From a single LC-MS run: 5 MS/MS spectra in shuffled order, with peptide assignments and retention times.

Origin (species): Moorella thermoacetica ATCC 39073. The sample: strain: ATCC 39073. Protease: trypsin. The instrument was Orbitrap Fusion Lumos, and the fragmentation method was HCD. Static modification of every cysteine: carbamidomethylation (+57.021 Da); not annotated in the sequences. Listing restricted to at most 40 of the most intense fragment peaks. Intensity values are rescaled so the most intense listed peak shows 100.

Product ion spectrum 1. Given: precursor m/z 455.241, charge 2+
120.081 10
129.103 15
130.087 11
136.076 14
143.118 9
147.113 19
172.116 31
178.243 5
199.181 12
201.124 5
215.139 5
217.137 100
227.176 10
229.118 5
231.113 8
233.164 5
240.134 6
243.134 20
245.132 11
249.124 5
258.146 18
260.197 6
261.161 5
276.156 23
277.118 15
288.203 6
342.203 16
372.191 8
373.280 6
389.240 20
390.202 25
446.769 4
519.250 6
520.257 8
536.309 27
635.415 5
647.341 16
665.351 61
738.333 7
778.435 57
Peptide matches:
* MLEFLEK | 99%
Peak labels: 120.081 is F immonium, 129.103 is y1-H2O, 130.087 is y1-NH3, 147.113 is y1, 215.139 is int. LE-CO, 217.137 is a2, 233.164 is int. FL-CO, 243.134 is int. LE, 245.132 is b2, 249.124 is int. EF-CO, 258.146 is y2-H2O, 261.161 is int. FL, 276.156 is y2, 277.118 is int. EF, 372.191 is int. LEF-H2O, 389.240 is y3, 390.202 is int. LEF, 519.250 is int. EFLE, 536.309 is y4, 647.341 is y5-H2O, 665.351 is y5, 778.435 is y6
Eluted at 66.8 min

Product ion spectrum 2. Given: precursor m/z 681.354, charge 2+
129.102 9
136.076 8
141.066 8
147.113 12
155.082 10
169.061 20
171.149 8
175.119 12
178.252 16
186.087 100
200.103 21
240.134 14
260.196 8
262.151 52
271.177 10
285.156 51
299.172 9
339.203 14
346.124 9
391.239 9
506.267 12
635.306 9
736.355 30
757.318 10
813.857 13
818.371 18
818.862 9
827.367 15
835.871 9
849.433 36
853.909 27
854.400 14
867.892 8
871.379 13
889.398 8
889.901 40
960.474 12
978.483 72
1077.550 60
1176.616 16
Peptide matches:
* ANVVELTEDMIK | 99%
Peak labels: 129.102 is y1-H2O, 147.113 is y1, 169.061 is b2-NH3, 186.087 is b2, 260.196 is y2, 285.156 is b3, 346.124 is int. TED, 391.239 is y3, 506.267 is y4, 635.306 is y5, 736.355 is y6, 849.433 is y7, 960.474 is y8-H2O, 978.483 is y8, 1077.550 is y9, 1176.616 is y10
Eluted at 92.7 min

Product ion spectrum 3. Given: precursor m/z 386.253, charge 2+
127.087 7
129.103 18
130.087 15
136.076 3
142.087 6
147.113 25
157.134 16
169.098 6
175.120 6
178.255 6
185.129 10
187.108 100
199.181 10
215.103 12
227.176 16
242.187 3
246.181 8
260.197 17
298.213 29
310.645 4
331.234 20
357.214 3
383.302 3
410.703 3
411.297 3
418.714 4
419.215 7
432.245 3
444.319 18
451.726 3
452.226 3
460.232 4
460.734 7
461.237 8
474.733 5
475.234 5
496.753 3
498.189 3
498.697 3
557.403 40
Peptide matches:
* DVLLALK | 99%
Peak labels: 129.103 is y1-H2O, 130.087 is y1-NH3, 147.113 is y1, 157.134 is int. LA-CO, 185.129 is int. LA, 187.108 is a2, 199.181 is int. LL-CO, 215.103 is b2, 227.176 is int. LL, 242.187 is y2-H2O, 260.197 is y2, 298.213 is int. LLA, 331.234 is y3, 411.297 is int. LLAL, 444.319 is y4, 557.403 is y5
Eluted at 59.6 min

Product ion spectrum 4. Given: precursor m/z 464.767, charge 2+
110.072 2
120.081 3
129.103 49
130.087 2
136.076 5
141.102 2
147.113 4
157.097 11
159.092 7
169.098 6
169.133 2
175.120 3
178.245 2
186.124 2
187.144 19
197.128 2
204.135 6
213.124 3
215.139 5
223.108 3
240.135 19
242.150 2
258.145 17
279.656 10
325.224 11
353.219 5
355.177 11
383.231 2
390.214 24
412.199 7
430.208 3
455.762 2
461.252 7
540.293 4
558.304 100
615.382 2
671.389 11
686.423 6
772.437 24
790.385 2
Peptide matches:
* GVTLPAWGK | 99%
Peak labels: 129.103 is a2, 130.087 is y1-NH3, 141.102 is int. PA-CO, 147.113 is y1, 157.097 is b2, 159.092 is W immonium, 169.098 is int. PA, 186.124 is y2-H2O, 187.144 is int. TL-CO, 197.128 is int. TL-H2O, 204.135 is y2, 215.139 is int. TL, 240.135 is b3-H2O, 258.145 is b3, 279.656 is y5(2+), 353.219 is b4-H2O, 355.177 is int. PAW, 383.231 is int. TLPA, 390.214 is y3, 412.199 is int. PAWG, 455.762 is prec-H2O(2+), 461.252 is y4, 558.304 is y5, 671.389 is y6, 772.437 is y7
Eluted at 59.2 min

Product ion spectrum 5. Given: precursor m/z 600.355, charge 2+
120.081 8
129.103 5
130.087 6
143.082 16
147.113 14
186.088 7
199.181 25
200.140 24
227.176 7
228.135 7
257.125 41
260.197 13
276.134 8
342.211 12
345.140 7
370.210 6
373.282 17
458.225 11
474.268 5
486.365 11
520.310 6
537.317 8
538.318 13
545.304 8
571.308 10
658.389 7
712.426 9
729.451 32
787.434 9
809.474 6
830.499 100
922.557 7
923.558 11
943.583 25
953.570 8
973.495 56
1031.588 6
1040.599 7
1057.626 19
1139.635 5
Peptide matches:
* AANLTQDILLK | 99%
Peak labels: 129.103 is y1-H2O, 130.087 is y1-NH3, 143.082 is b2, 147.113 is y1, 186.088 is int. AN, 199.181 is int. IL-CO, 200.140 is int. NL-CO, 227.176 is int. IL, 228.135 is int. NL, 257.125 is b3, 260.197 is y2, 342.211 is a4, 345.140 is int. TQD, 370.210 is b4, 373.282 is y3, 458.225 is int. LTQD, 486.365 is y4, 520.310 is y9-H2O(2+), 712.426 is y6-NH3, 729.451 is y6, 830.499 is y7, 943.583 is y8, 1040.599 is y9-NH3, 1057.626 is y9
Eluted at 64.9 min